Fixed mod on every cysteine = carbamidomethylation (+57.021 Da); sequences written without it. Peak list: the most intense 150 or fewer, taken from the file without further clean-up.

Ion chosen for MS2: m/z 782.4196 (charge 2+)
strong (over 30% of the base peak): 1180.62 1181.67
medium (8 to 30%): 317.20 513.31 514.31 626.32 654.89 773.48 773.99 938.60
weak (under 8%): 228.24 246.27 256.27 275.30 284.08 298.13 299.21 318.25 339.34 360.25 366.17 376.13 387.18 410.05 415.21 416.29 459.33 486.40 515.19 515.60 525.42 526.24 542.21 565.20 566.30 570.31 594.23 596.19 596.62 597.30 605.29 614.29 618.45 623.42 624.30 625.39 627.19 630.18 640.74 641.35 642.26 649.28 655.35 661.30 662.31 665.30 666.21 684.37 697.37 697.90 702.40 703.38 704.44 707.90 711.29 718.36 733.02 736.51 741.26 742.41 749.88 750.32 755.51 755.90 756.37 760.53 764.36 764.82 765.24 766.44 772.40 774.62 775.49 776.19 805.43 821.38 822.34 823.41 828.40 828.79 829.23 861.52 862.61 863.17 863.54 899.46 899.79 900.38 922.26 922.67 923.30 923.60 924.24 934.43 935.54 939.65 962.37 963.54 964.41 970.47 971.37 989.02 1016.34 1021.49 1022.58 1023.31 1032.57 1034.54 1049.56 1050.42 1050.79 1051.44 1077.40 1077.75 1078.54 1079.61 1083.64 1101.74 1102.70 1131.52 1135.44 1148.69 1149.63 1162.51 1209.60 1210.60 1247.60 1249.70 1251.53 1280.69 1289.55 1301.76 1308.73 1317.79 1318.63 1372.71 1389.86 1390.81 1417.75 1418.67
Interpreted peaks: {"626.32": "y(5)", "828.40": "y(7)", "899.46": "y(8)", "970.47": "y(9)", "1180.62": "y(11)", "654.89": "y(12)++", "736.51": "b(8)", "938.60": "b(10)", "1101.74": "b(11)", "1417.75": "b(14)", "805.43": "b(9)-H2O", "228.24": "a(3)", "773.48": "parent-H2O++", "627.19": "y(5) isotope", "939.65": "b(10) isotope", "971.37": "y(9) isotope", "1102.70": "b(11) isotope", "1181.67": "y(11) isotope", "1418.67": "b(14) isotope"}
Match: GVVKPLAASDYSTQK, near certain
Chemical formula: C69H114N18O23; Explained intensity: 36%; Bonds covered: 8 of 14; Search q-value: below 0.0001; Protein match: 5'-nucleotidase (AB1Y20_008254, A0AB34IWM6); Precursor neutral mass: 1562.825 Da

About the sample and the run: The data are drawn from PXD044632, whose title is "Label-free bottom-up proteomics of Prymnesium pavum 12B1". The sample originates from Prymnesium parvum. Sample conditions: strain: 12B1; material: lyophilized cell pellet; extract: tryptic peptides (urea/SDS lysate). Protease used: trypsin. Mass spectrometer Orbitrap Fusion, fragmentation CID. Low-resolution MS/MS; allow 0.5 m/z on fragment masses.